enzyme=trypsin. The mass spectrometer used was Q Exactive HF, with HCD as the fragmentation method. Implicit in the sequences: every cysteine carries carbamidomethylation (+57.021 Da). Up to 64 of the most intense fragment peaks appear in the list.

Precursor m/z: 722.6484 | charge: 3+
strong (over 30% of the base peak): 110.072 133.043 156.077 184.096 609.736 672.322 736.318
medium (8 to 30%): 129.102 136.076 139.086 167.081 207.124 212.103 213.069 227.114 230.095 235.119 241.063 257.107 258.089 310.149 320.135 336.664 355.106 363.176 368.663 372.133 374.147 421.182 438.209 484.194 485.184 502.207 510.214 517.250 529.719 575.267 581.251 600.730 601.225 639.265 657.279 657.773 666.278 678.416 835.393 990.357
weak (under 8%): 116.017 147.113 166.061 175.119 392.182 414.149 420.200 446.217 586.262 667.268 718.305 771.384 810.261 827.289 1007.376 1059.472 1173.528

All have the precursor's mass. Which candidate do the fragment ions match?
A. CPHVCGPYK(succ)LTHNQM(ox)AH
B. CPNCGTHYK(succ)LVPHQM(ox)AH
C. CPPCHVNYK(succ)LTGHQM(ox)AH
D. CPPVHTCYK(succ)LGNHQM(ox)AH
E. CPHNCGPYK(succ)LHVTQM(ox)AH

B fits best. Matched b and y ion counts: 5 for A, 16 for B, 7 for C, 7 for D and 7 for E.

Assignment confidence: 0.99
Assigned peaks:
  156.077 y1
  110.072 imm(H)
  672.322 y6-CH4SO
  736.318 y6
  133.043 a1
  609.736 b9^2+
  235.119 internal PH
  368.663 y6^2+
  372.133 b3
  136.076 imm(Y)
  227.114 y2
  258.089 b2
  230.095 a2
  601.225 b9-NH3^2+
  581.251 internal PHQM(ox)A
  207.124 internal PH-CO
  502.207 y4
  374.147 y3
  600.730 b9-H2O^2+
  363.176 internal PHQ
  639.265 y5
  336.664 y6-CH4SO^2+
  990.357 b8
  212.103 internal PN
  485.184 y4-NH3
  666.278 b10^2+
  355.106 b3-NH3
  320.135 y5^2+
  310.149 y3-CH4SO
  510.214 internal PHQM(ox)
  484.194 y4-H2O
  835.393 y7
  575.267 y5-CH4SO
  657.279 b10-H2O^2+
  438.209 y4-CH4SO
  827.289 b7
  810.261 b7-NH3
  771.384 y7-CH4SO
  414.149 b7^2+
  392.182 internal YK(succ)